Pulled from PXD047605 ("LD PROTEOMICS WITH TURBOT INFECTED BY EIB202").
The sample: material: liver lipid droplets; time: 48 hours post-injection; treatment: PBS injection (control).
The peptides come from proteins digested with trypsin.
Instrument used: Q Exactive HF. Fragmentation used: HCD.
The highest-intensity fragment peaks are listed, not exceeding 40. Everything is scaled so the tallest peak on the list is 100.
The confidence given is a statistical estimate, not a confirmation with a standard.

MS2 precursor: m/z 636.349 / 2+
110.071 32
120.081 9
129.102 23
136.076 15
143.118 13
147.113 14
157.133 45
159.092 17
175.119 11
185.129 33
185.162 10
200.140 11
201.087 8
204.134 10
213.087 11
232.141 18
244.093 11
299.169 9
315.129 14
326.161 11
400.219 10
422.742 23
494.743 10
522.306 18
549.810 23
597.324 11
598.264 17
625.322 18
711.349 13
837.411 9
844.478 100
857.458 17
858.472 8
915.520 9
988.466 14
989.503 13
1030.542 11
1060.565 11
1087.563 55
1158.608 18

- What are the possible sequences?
  - LAGGEPTVELTGK, very high

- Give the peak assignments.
    147.113 y1
  204.134 y2
  844.478 y8
  422.742 y8++
  1030.542 y10
  1087.563 y11
  1158.608 y12
  185.129 b2
  299.169 b4
  129.102 y1-H2O
  157.133 a2
  244.093 int GGE
  315.129 int AGGE

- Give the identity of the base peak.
  m/z 844.478 represents y8, namely the last 8 residues (PTVELTGK), charge 1+.

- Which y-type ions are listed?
  y1, y2, y8, y10, y11 and y12.

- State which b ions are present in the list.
  b2 and b4.